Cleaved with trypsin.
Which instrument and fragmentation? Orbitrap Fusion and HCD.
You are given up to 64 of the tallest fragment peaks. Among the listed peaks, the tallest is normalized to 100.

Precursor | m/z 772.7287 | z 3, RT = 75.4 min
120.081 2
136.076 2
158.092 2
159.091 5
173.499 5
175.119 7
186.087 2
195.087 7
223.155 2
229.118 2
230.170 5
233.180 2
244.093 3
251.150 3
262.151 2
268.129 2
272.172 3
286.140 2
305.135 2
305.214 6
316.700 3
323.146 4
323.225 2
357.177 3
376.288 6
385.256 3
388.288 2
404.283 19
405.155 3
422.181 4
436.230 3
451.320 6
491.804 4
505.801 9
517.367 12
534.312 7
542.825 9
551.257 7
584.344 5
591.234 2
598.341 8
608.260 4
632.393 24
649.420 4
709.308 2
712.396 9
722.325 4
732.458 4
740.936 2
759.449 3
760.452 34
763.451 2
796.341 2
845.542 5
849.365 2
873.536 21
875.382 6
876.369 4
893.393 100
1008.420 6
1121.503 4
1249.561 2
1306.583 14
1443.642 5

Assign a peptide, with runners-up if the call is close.
(tmtpro)-VIDQLHGQLDPSTWC(cam)SR
Match probability: 0.99

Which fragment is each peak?
- 175.12: y1
- 262.15: y2
- 422.18: y3
- 608.26: y4
- 709.31: y5
- 796.34: y6
- 893.39: y7
- 1008.42: y8
- 1121.50: y9
- 1249.56: y10
- 1306.58: y11
- 1443.64: y12
- 722.33: y12^2
- 404.28: b1
- 517.37: b2
- 632.39: b3
- 760.45: b4
- 873.54: b5
- 505.80: b6^2
- 534.31: b7^2
- 598.34: b8^2
- 712.40: b10^2
- 158.09: y1-NH3
- 405.16: y3-NH3
- 591.23: y4-NH3
- 875.38: y7-H2O
- 876.37: y7-NH3
- 376.29: a1
- 732.46: a4
- 845.54: a5
- 186.09: int. GQ
- 195.09: int. HG
- 223.16: int. LH-CO
- 229.12: int. ID
- 244.09: int. DQ
- 251.15: int. LH
- 268.13: int. PST-H2O
- 286.14: int. PST
- 323.15: int. HGQ
- 357.18: int. IDQ
- 436.23: int. QLHG
- 159.09: imm W
- 305.21: intact tag

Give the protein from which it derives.
Pleckstrin homology domain-containing family M member 2 (Plekhm2, D4A932), residues 415 to 431; number of other genes with the same peptide: 1.

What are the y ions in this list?
y1, y2, y3, y4, y5, y6, y7, y8, y9, y10, y11 and y12.

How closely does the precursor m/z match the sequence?
Computed m/z 772.7290, giving -0.4 ppm error.

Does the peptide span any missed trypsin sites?
Missed sites: 0.